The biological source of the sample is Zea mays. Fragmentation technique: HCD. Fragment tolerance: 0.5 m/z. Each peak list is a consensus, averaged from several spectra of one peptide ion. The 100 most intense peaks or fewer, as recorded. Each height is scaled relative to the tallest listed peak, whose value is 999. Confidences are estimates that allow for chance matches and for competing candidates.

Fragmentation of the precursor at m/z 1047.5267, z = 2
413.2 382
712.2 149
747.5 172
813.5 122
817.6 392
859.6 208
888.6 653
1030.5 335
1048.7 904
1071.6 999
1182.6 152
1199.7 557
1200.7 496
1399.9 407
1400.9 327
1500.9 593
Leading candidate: AETEYTVTQAIAAQEANKR
How sure: possible, 60%
Runners-up: none in contention
Peak identities:
- 413.2: b4-18
- 1071.6: y10
- 1182.6: y11-17
- 1199.7: y11
- 1200.7: y11 isotope
- 1399.9: y13
- 1400.9: y13 isotope
- 1500.9: y14